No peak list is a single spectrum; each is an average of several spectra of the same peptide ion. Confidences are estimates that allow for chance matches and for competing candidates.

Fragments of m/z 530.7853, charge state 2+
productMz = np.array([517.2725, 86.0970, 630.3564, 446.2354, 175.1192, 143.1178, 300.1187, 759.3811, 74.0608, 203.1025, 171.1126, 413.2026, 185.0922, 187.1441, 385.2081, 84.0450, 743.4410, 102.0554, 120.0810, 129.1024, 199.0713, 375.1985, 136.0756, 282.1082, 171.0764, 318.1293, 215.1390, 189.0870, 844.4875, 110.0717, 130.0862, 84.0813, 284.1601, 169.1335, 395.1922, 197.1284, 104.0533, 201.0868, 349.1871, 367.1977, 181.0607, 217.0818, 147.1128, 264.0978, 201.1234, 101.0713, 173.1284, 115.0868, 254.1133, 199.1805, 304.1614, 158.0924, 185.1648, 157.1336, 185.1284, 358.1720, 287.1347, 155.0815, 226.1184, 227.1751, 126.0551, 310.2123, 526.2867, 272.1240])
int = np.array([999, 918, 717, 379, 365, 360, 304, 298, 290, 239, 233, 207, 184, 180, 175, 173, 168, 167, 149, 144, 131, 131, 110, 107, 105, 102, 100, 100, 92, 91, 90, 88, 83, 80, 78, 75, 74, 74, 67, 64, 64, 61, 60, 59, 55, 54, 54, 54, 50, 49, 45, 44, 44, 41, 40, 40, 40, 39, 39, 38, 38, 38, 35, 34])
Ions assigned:
517.2725 y5
86.0970 imm L/I
630.3564 y6
446.2354 y4
175.1192 y1
300.1187 b3-H2O
74.0608 imm T
413.2026 b4-H2O
187.1441 internal-TL-CO
84.0450 imm E-H2O
743.4410 y7
102.0554 a1
199.0713 b2-H2O
375.1985 y3
318.1293 b3
215.1390 internal-TL
189.0870 a2
844.4875 y8
197.1284 internal-TL-H2O
201.0868 internal-AE
217.0818 b2
254.1133 internal-AAE-H2O
199.1805 internal-LL-CO
304.1614 y2
158.0924 y1-NH3
157.1336 internal-LA-CO
185.1284 internal-LA
358.1720 y3-NH3
287.1347 y2-NH3
227.1751 internal-LL
526.2867 b5-H2O
272.1240 internal-AAE
Candidate peptides:
1. ESTLLAAAER - 99%
Chemical formula: C44H77N13O17
Intensity explained: 64%
Species: Escherichia coli

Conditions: Material from Escherichia coli was analysed. The data were collected using HCD fragmentation.